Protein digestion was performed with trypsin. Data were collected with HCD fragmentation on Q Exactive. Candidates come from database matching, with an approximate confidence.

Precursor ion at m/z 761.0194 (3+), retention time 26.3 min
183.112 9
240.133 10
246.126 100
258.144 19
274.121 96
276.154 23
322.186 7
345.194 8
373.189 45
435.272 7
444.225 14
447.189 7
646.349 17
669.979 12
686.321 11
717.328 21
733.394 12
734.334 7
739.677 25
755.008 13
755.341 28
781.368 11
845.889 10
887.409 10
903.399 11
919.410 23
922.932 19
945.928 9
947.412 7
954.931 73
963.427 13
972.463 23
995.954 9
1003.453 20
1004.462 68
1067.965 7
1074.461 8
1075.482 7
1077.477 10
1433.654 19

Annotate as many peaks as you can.
- y2 +EK, 276.15
- y5 +VRD, 646.35
- y8 +SDD, 963.43
- y9 +N, 1077.48
- y13, 1433.65
- y13^2+, 717.33
- y14^2+ +K, 781.37
- y15^2+ +E, 845.89
- y16^2+ +M(+15.99), 919.41
- y17^2+ +A, 954.93
- y18^2+ +V, 1004.46
- y18^3+, 669.98
- b2 +C(+57.02)L, 274.12
- b3 +V, 373.19
- b4 +A, 444.23
- b17^2+, 945.93
- b18^2+ +D, 1003.45
- b19^2+ +E, 1067.97
- y2-H2O, 258.14
- y16-CH4SO^2+, 887.41
- y17-CH4SO^2+, 922.93
- y18-CH4SO^2+, 972.46
- y18-NH3^2+, 995.95
- a2, 246.13
- a3, 345.19
- prec-H2O^3+, 755.01
- prec-NH3^3+, 755.34
- internal VAM(+15.99)E, 447.19

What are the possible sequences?
C(+57.02)LVAM(+15.99)EKPASTNSDDVRDEK
Estimated probability: 99%